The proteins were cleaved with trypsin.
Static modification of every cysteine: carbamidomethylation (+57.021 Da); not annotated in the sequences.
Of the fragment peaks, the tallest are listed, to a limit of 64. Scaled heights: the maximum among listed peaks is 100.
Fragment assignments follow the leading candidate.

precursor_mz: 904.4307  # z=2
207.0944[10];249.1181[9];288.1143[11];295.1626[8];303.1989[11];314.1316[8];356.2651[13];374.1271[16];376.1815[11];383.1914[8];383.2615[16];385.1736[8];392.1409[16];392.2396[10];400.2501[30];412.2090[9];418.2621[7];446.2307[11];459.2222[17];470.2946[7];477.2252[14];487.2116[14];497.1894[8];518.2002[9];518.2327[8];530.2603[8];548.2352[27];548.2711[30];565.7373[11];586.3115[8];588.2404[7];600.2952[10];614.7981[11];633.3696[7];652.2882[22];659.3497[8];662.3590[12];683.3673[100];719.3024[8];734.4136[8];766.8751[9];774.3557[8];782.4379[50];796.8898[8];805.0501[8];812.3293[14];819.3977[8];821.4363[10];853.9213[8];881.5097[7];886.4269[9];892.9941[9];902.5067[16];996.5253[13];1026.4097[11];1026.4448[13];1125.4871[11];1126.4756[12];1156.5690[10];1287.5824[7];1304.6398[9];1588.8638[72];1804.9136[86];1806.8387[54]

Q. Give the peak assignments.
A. 303.1989 = y3 +VGK, 400.2501 = y4 +P, 586.3115 = y6 +DA, 683.3673 = y7 +P, 782.4379 = y8 +V, 881.5097 = y9 +V, 996.5253 = y10 +D, 1156.5690 = y11 +C, 392.1409 = b3 +EFD, 652.2882 = b5 +IF, 812.3293 = b6 +C, 1026.4097 = b8 +DV, 1125.4871 = b9 +V, 374.1271 = b3-H2O, 487.2116 = b4-H2O, 249.1181 = a2, 376.1815 = int(FDI), 383.1914 = int(VPDA)

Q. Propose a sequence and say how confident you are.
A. EFDIFCDVVPDAPVGK 99%

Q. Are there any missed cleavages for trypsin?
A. Missed cleavages: none.

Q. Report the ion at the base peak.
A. Identity of m/z 683.3673: y7 - the last 7 residues (PDAPVGK), charge 1+.